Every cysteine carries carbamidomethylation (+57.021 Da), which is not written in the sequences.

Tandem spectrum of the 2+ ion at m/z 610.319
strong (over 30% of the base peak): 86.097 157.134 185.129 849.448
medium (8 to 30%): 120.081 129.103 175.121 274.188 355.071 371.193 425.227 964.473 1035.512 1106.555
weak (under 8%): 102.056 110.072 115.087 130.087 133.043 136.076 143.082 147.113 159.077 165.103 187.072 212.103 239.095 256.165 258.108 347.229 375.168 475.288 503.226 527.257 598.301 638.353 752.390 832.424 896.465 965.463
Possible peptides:
1. IAADPNYQSLK [almost certain]
Chemical formula: C54H86N14O18 | Monoisotopic mass: 1218.6245 Da | Bonds covered: 9 of 10 | Protein match: DUF485 domain-containing protein (Pden_4212, A1B9T2) | Organism: Paracoccus denitrificans
Peak assignments:
Imm-L/I 86.097
internal-AA-CO 115.087
y1-H2O 129.103
y1-NH3 130.087
Imm-Y 136.076
internal-AA 143.082
y1 147.113
a2 157.134
internal-AD-CO 159.077
b2 185.129
internal-AD 187.072
internal-PN 212.103
b3 256.165
internal-AAD 258.108
y3 347.229
b4 371.193
internal-PNY 375.168
y7²⁺ 425.227
y4 475.288
internal-PNYQ 503.226
y5 638.353
y6 752.390
y7-NH3 832.424
y7 849.448
y8 964.473
y9 1035.512
y10 1106.555

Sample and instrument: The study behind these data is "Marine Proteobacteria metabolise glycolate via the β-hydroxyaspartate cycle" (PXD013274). Species sampled: Paracoccus denitrificans PD1222. The study asks how marine Proteobacteria assimilate glyoxylate derived from glycolate, and proposes the β-hydroxyaspartate cycle. The proteome of Paracoccus denitrificans grown on glycolate was compared with growth on succinate, with four replicate cultures per carbon source. Digestion enzyme: trypsin. Spectrometer: Q Exactive.